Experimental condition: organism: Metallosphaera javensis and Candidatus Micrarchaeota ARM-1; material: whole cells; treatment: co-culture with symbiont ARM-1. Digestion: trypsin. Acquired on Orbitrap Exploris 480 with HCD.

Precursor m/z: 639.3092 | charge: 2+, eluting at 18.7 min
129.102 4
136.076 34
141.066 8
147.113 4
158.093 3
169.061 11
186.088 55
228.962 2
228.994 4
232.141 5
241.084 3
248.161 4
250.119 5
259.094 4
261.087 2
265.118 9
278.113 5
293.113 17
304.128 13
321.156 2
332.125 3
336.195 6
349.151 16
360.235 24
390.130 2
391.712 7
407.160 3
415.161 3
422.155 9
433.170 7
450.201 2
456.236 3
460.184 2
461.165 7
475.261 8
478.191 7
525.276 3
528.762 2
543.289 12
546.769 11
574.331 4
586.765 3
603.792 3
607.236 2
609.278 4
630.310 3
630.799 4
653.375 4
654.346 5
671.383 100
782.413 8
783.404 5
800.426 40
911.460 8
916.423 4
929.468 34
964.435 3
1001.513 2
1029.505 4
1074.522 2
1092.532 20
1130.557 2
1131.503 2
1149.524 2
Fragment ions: 129.102 y1-H2O, 136.076 immonium Y, 147.113 y1, 158.093 a2, 169.061 b2-NH3, 186.088 b2, 241.084 internal EE-H2O, 250.119 internal NY-CO, 259.094 internal EE, 265.118 internal YE-CO, 278.113 internal NY, 293.113 internal YE, 321.156 a3, 332.125 b3-NH3, 336.195 y6(2+), 349.151 b3, 360.235 y3, 391.712 y7-H2O(2+), 422.155 internal YEE, 450.201 a4, 456.236 y8-H2O(2+), 460.184 b4-H2O, 461.165 b4-NH3, 475.261 y4, 478.191 b4, 525.276 internal PVDGR, 546.769 y9(2+), 574.331 y5, 603.792 y10(2+), 607.236 b5, 630.310 p-H2O(2+), 630.799 p-NH3(2+), 653.375 y6-H2O, 671.383 y6, 782.413 y7-H2O, 783.404 y7-NH3, 800.426 y7, 911.460 y8-H2O, 929.468 y8, 1074.522 y9-H2O, 1092.532 y9, 1131.503 b10
Top candidate: ANYEEPVDGRK
How sure: near certain
Modified residues: none